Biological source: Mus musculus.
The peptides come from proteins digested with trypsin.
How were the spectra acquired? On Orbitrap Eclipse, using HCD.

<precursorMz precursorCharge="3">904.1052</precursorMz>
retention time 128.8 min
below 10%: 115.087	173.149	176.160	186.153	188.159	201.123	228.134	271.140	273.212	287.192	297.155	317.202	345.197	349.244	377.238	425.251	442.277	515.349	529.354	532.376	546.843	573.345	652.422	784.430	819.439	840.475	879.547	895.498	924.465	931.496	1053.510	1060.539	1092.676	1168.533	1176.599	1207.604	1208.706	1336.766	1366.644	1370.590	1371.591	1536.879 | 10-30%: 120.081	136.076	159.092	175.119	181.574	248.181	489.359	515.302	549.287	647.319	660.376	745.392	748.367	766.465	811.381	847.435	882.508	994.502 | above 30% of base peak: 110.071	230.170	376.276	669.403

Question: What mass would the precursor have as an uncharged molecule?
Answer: Mass (neutral) 2709.294 Da, computed as (m/z − 1.00728) × 3.

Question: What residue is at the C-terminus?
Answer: Arginine, written R.

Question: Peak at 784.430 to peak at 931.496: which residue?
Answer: Difference 147.066, in line with phenylalanine (F) (residue mass 147.068).

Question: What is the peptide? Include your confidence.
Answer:
  (tmt)-SASGDTVFWGEHFEFN(deam)NLPAVR: 0.98

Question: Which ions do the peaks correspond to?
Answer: 110.071: H immonium, 120.081: F immonium, 159.092: W immonium, 175.119: y1, 230.170: whole tag, 317.202: b1, 425.251: y4-NH3, 442.277: y4, 647.319: b5, 669.403: y6, 748.367: b6, 784.430: y7, 819.439: a7, 847.435: b7, 931.496: y8, 994.502: b8, 1060.539: y9, 1207.604: y10, 1366.644: b11

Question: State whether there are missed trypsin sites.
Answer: None.